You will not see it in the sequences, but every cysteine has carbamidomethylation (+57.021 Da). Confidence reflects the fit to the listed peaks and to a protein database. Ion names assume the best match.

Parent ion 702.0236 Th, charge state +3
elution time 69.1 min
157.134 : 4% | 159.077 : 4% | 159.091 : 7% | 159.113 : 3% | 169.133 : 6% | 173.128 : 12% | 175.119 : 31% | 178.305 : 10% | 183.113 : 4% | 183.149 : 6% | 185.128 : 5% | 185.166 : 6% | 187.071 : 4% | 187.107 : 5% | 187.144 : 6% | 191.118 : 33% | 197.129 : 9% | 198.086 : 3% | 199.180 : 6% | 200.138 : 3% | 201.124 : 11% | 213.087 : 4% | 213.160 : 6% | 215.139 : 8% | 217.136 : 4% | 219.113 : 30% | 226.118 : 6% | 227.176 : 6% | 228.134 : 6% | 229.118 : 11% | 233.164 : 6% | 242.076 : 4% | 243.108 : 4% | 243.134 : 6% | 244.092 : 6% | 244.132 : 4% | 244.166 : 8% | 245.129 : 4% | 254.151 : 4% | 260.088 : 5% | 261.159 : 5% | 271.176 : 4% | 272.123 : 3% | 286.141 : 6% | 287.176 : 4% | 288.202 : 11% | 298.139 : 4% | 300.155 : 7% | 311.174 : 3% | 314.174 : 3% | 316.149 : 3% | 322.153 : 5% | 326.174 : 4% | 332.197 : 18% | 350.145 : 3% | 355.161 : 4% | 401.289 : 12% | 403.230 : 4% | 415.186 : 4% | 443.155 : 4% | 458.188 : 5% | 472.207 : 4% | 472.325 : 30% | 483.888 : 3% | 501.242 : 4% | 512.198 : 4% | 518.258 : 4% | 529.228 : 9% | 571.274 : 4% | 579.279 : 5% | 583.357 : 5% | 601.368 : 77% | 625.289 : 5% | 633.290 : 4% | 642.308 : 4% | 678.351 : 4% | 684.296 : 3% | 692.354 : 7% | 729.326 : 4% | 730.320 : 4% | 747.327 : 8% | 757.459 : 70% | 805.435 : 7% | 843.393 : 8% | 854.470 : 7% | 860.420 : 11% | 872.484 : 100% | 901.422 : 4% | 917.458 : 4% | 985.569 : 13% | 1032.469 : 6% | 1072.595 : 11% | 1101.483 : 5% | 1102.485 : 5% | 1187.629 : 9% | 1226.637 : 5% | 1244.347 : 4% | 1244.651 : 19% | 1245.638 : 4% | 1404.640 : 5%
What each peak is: y1 +R at 175.119 | y2 +I at 288.202 | y3 +L at 401.289 | y4 +A at 472.325 | y5 +E at 601.368 | y7 +GV at 757.459 | y8 +D at 872.484 | y9 +L at 985.569 | y10 +S at 1072.595 | y11 +D at 1187.629 | y12 +G at 1244.651 | b2 +AF at 219.113 | b3 +L at 332.197 | b4 +A at 403.230 | b5 +D at 518.258 | b6 +D at 633.290 | b7 +N at 747.327 | b8 +L at 860.420 | b10 +GD at 1032.469 | b14 at 1404.640 | y2-NH3 at 271.176 | y5-H2O at 583.357 | y8-H2O at 854.470 | y12-H2O at 1226.637 | b7-H2O at 729.326 | b8-NH3 at 843.393 | b11-H2O at 1101.483 | b11-NH3 at 1102.485 | a2 at 191.118 | int LA-CO at 157.134 | int AD-CO at 159.077 | int SL-CO at 173.128 | int SL-H2O at 183.113 | int LA at 185.128 | int AD at 187.071 | int LI-CO at 199.180 | int NL-CO at 200.138 | int SL at 201.124 | int LI at 227.176 | int NL at 228.134 | int LD at 229.118 | int FL-CO at 233.164 | int GDS-H2O at 242.076 | int GDS at 260.088 | int FL at 261.159 | int DGV at 272.123 | int LGD at 286.141 | int DSL-H2O at 298.139 | int LAD at 300.155 | int EAL at 314.174 | int DSL at 316.149 | int LADD at 415.186 | int DDNL at 458.188
Call: AFLADDNLGDSLDGVEALIR (confident, 99%)
Molecular formula: C91H146N24O33 | Theoretical neutral mass: 2103.0484 Da | Mass error: +0.3 ppm | Explained intensity: 74% | Precursor neutral mass: 2103.049 Da | Peptide ends: one end was not made by the enzyme | Order not shown by the fragments: A1-F2

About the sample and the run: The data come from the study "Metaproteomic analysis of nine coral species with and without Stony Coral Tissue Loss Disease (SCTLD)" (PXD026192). Sample details: organism: Meandrina meandrites; material: coral nubbin (tissue with skeleton). Protease: trypsin. Which instrument? Orbitrap Fusion Lumos.